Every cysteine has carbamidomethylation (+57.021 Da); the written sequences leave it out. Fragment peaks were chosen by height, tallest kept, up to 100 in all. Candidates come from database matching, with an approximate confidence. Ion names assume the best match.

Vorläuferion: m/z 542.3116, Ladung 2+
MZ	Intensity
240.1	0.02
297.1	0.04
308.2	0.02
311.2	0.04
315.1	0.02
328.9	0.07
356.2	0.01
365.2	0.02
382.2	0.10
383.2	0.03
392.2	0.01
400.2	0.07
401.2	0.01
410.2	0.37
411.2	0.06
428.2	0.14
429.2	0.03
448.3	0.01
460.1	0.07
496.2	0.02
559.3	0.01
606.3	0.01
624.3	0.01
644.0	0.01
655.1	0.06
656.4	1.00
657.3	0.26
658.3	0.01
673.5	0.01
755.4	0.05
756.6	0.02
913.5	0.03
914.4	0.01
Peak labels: 311.2 -> b4-18, 400.2 -> a5, 410.2 -> b5-18, 428.2 -> b5, 429.2 -> b5 13C, 460.1 -> y4, 624.3 -> b7, 656.4 -> y6, 657.3 -> y6 13C, 755.4 -> y7, 756.6 -> y7 13C, 913.5 -> y9, 914.4 -> y9 13C
Best match: GIGTVPVGRVE
Est. probability: 99%
Alternatives: none found
PTMs: none
Molecular formula: C47H82N14O15
Error: +0.2 ppm
Intensity explained: 79%
Backbone bonds with an ion: 4 of 10
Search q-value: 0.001
Measured neutral mass: 1082.609 Da
Termini: one end was not made by the enzyme
Residues whose order the peaks leave open: G1-I2, G3-T4, P6-V7, G8-E11

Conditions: Sample organism: Schizosaccharomyces pombe OY26. The sample: strain: oy26; material: whole cell lysate; extract: in-gel digest with GluC. The digestion used Glu-C. Spectra from LTQ Orbitrap Elite, fragmentation method CID. The fragment scans are low resolution (about ±0.5 m/z).